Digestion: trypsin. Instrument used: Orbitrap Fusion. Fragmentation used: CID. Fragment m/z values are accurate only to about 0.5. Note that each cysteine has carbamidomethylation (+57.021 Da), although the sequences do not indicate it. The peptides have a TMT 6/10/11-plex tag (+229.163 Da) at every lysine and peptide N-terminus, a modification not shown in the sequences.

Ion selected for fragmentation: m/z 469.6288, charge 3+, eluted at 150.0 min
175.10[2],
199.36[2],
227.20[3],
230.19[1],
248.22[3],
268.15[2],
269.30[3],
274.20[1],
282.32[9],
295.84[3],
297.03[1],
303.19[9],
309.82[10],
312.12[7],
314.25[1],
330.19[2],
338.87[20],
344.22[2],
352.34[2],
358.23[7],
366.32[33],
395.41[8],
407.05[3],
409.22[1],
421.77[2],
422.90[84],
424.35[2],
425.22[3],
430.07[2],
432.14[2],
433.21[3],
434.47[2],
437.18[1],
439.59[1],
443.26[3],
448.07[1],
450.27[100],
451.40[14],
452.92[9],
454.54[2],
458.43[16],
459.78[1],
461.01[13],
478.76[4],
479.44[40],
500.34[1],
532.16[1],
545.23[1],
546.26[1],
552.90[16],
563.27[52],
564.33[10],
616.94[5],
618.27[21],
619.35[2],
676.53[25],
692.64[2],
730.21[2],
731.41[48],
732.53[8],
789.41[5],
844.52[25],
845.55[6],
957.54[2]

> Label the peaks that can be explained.
282.32 y4^2
303.19 y2
309.82 b3^2
338.87 y5^2
358.23 b1
366.32 b4^2
395.41 y6^2
422.90 b5^2
433.21 y3-NH3
443.26 a2
450.27 y3
451.40 y3+i
479.44 b6^2
552.90 b7^2
563.27 y4
564.33 y4+i
616.94 b8^2
618.27 b3
619.35 b3+i
676.53 y5
731.41 b4
732.53 b4+i
789.41 y6
844.52 b5
845.55 b5+i
957.54 b6

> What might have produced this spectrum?
QIFILLFQR
Estimated probability: 99%
Could also be: n/a